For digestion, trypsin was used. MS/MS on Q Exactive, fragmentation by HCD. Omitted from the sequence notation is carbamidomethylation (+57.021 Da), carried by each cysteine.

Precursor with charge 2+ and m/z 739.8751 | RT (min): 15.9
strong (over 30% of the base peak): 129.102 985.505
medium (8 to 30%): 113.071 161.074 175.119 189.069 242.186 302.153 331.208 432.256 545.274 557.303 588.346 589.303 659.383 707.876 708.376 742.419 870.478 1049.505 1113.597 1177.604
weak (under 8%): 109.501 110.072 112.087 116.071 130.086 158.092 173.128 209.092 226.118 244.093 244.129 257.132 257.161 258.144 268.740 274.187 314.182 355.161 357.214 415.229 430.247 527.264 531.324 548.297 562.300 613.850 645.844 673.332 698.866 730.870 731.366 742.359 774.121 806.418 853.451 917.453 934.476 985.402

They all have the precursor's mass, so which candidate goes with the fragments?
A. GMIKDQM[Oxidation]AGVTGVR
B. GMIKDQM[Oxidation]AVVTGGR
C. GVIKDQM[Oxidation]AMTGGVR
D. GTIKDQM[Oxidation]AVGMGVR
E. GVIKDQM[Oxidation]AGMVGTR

A, i.e. GMIKDQM[Oxidation]AGVTGVR. b and y ion matches: 18 for A, 14 for B, 3 for C, 3 for D and 2 for E.

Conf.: 99%
Marked peaks: 112.087 [imm. R-NH3], 158.092 [y1-NH3], 161.074 [a2], 175.119 [y1], 189.069 [b2], 242.186 [internal IK], 244.093 [internal DQ], 244.129 [internal KD], 257.161 [y2-NH3], 258.144 [internal GVT], 274.187 [y2], 302.153 [b3], 314.182 [y3-NH3], 331.208 [y3], 357.214 [internal IKD], 415.229 [y4-NH3], 430.247 [b4], 432.256 [y4], 527.264 [b5-H2O], 531.324 [y5], 545.274 [b5], 557.303 [y11-CH4SO 2+], 588.346 [y6], 589.303 [y11 2+], 613.850 [y12-CH4SO 2+], 645.844 [y12 2+], 659.383 [y7], 673.332 [b6], 707.876 [precursor-CH4SO 2+], 708.376 [precursor-CH4SO 2+ 13C], 730.870 [precursor-H2O 2+], 731.366 [precursor-NH3 2+], 742.419 [y8-CH4SO], 806.418 [y8], 870.478 [y9-CH4SO], 917.453 [y9-NH3], 934.476 [y9], 985.505 [y10-CH4SO], 1049.505 [y10], 1113.597 [y11-CH4SO], 1177.604 [y11]